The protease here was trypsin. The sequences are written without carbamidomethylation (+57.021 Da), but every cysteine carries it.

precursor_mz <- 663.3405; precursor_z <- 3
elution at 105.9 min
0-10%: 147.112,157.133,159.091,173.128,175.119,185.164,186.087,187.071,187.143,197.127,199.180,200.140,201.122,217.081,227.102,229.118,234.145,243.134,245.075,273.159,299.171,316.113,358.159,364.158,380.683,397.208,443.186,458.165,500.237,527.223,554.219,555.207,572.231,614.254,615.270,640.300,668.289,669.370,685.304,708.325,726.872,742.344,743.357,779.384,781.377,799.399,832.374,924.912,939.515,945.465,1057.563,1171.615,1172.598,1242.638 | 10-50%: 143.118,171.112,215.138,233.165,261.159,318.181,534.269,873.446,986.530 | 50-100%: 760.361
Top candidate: GIFLEDAANALIPEHYSK [0.99]
Modifications: none
Theoretical neutral mass: 1987.0051 Da
Error: -2.7 ppm
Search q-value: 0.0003
Observed mass: 1987.000 Da
Residues whose order the peaks leave open: G1-I2, E5-A7, P13-E14
Labelled peaks: 147.112 = y1, 234.145 = y2, 397.208 = y3, 534.269 = y4, 760.361 = y6, 380.683 = y6++, 873.446 = y7, 986.530 = y8, 1057.563 = y9, 1171.615 = y10, 1242.638 = y11, 779.384 = y14++, 171.112 = b2, 318.181 = b3, 742.344 = y6-H2O, 799.399 = b8-H2O, 143.118 = a2, 186.087 = internal AN, 187.071 = internal DA, 215.138 = internal LE-CO, 217.081 = internal ED-CO, 227.102 = internal PE, 233.165 = internal IF-CO, 243.134 = internal LE, 245.075 = internal ED, 261.159 = internal IF, 299.171 = internal NAL, 316.113 = internal EDA, 358.159 = internal LED, 364.158 = internal PEH, 527.223 = internal PEHY, 614.254 = internal PEHYS